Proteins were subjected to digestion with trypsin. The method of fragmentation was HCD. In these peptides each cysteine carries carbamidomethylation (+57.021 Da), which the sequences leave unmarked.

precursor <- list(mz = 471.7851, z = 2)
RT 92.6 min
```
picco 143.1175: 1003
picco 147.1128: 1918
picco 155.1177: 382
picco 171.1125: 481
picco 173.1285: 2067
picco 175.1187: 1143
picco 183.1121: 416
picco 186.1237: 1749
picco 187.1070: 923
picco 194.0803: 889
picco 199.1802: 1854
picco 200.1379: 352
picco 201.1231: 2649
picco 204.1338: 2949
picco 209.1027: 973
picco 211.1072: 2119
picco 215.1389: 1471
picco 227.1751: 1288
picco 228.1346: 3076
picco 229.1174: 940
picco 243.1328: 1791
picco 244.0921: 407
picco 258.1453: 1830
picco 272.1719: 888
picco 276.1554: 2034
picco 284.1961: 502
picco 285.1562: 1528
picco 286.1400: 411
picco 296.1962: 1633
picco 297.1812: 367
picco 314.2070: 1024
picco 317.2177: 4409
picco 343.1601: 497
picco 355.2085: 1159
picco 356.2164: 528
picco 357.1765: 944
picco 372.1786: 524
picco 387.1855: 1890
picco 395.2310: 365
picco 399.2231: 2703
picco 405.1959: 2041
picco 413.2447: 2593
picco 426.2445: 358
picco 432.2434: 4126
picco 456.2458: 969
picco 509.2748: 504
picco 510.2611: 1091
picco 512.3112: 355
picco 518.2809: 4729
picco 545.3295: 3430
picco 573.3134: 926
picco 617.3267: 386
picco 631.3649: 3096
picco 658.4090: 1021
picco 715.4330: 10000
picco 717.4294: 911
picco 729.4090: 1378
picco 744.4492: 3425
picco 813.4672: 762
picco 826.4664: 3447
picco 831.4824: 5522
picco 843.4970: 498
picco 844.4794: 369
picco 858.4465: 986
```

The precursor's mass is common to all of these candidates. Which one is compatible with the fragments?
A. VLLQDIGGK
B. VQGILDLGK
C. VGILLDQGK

B fits best. How many b and y ions does each candidate match? 4 for A, 10 for B and 3 for C.

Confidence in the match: 99%
Peaks accounted for:
147.1128 y1
186.1237 y2-H2O
187.1070 y2-NH3
200.1379 a2
204.1338 y2
211.1072 b2-NH3
228.1346 b2
284.1961 int. GIL
285.1562 b3
286.1400 int. DLG
317.2177 y3
399.2231 int. GILD
413.2447 y8-H2O^2
432.2434 y4
545.3295 y5
658.4090 y6
715.4330 y7
826.4664 y8-NH3
843.4970 y8